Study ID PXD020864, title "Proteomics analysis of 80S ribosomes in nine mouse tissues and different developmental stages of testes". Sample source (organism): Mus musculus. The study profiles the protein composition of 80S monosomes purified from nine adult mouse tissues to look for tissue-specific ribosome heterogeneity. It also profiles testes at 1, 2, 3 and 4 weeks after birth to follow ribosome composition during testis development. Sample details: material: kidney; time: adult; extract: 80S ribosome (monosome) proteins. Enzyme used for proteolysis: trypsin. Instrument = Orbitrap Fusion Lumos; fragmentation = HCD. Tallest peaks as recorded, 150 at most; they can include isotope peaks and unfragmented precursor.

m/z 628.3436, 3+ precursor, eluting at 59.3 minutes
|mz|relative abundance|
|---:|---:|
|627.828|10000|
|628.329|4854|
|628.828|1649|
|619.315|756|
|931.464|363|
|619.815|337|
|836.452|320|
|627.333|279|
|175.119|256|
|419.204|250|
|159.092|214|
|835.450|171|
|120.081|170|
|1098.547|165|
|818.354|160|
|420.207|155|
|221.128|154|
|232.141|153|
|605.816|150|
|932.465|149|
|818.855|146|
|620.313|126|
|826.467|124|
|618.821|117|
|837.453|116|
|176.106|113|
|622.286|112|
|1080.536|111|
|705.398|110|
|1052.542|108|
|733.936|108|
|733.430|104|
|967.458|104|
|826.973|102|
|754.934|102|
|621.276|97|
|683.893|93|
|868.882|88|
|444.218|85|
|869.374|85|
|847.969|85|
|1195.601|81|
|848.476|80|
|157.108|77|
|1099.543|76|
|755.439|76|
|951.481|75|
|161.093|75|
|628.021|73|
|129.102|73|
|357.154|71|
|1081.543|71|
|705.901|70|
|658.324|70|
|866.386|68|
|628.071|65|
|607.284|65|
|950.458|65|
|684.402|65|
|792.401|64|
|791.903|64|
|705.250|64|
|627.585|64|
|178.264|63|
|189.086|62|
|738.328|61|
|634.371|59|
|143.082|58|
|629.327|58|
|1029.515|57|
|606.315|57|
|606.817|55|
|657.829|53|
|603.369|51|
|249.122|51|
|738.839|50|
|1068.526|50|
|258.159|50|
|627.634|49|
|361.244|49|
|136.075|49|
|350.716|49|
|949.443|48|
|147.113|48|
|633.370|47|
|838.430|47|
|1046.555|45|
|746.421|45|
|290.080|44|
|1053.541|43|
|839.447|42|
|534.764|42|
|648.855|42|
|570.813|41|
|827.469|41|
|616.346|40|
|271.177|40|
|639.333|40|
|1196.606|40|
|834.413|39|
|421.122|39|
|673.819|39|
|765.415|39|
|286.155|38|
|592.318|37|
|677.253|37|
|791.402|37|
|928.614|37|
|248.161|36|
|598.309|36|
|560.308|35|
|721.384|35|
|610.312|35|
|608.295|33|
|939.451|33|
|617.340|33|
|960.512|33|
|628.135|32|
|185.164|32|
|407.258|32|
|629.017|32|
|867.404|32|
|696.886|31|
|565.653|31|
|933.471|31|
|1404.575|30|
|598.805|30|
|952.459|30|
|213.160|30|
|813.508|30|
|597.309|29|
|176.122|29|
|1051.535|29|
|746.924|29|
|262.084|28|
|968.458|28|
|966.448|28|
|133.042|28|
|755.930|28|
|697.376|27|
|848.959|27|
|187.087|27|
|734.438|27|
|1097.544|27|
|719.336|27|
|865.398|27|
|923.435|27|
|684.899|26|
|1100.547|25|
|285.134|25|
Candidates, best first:
1. STWVILHHK[+43.0058]VYDLTK: 35%
Precursor neutral mass: 1882.009 Da
Identified fragments: 159.092 = immonium W; 705.398 = y11²⁺; 754.934 = y12²⁺; 847.969 = y13²⁺; 848.476 = y13²⁺ M+1; 755.439 = y12²⁺ M+1; 161.093 = a2; 129.102 = y1-H2O; 357.154 = b3-H2O; 705.901 = y11²⁺ M+1; 189.086 = b2; 361.244 = y3; 136.075 = immonium Y; 147.113 = y1; 1046.555 = y8; 746.421 = y12-NH3²⁺; 648.855 = y10²⁺; 639.333 = y5; 592.318 = y9²⁺; 248.161 = y2; 696.886 = y11-NH3²⁺; 565.653 = y13³⁺; 746.924 = y12-NH3²⁺ M+1